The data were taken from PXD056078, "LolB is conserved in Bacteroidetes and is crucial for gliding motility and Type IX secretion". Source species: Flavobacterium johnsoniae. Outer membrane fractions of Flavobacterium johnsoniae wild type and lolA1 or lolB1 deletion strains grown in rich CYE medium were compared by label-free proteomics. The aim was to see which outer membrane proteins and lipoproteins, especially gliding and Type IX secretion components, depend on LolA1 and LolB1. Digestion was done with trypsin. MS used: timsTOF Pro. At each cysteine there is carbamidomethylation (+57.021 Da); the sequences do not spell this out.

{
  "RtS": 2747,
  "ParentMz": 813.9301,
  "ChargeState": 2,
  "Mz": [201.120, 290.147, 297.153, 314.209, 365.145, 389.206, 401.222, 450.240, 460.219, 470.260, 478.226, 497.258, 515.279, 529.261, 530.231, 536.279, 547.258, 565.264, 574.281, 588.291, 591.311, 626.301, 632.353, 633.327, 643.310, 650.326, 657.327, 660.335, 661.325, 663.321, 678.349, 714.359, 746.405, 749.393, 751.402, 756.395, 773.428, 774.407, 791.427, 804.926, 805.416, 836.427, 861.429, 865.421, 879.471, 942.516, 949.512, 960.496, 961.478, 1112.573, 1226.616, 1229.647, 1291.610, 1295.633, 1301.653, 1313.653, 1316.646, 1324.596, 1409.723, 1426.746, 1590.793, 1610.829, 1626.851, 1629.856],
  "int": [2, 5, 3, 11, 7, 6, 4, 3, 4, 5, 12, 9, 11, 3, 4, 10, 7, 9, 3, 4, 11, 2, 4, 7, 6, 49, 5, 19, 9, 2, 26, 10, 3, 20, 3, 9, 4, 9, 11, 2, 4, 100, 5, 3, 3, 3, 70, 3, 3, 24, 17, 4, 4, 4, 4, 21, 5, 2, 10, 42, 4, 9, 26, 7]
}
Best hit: TVISNYISVNFVDR, confident, 99%
Molecular formula: C73H115N19O23; Residues whose order the peaks leave open: T1-V2, F11-V12, D13-R14
Annotation:
ion	m/z
b2	201.120
y2	290.147
b3	314.209
int. SNY	365.145
int. ISNY	478.226
b5	515.279
y4	536.279
y5	650.326
y11++	657.327
b6-H2O	660.335
b6-NH3	661.325
b6	678.349
y6	749.393
b7-H2O	773.428
b7-NH3	774.407
b7	791.427
parent-H2O++	804.926
parent-NH3++	805.416
y7	836.427
b8-NH3	861.429
y8	949.512
b9-NH3	960.496
y9	1112.573
y10	1226.616
y11-H2O	1295.633
y11	1313.653
y12-NH3	1409.723
y12	1426.746
parent	1626.851